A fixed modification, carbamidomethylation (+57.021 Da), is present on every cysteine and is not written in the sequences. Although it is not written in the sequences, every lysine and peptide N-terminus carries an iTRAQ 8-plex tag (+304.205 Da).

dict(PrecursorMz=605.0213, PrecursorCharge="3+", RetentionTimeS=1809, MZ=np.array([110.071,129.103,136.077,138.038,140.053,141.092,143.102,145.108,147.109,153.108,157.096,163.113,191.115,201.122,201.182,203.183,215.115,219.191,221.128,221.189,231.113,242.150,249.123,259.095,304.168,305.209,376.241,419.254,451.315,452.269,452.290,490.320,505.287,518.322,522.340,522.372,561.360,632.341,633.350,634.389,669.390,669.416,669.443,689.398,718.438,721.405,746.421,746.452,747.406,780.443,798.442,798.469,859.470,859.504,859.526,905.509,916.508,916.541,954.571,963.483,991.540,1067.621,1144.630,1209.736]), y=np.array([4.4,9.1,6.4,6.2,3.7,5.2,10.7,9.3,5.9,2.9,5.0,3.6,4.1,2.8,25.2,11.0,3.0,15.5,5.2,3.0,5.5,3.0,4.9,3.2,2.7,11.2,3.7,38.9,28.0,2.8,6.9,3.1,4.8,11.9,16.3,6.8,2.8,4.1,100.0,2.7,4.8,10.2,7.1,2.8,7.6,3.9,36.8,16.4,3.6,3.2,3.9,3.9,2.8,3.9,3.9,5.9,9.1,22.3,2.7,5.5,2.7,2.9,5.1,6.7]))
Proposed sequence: NVDILGVEFAK, probability 50%; or NVDIIGVEFAK, probability 50%
Neutral mass: 1812.042 Da
Fragment ions, taking the likeliest candidate: 451.32 is y1 | 669.42 is y3 | 798.47 is y4 | 954.57 is y6 | 1067.62 is y7 | 419.25 is b1 | 518.32 is b2 | 633.35 is b3 | 746.42 is b4 | 859.53 is b5 | 916.54 is b6 | 1144.63 is b8 | 780.44 is y4-H2O | 689.40 is y10-NH3(2+) | 490.32 is a2 | 718.44 is a4 | 129.10 is int(GV-CO) | 157.10 is int(GV) | 305.21 is whole tag

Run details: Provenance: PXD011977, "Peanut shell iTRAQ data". Origin (species): Arachis hypogaea. The sample: run type: fraction series; material: shell; extract: high-pH reversed-phase peptide fraction; itraq channels: mixed treatment conditions. Protease: trypsin. Instrument: TripleTOF 5600.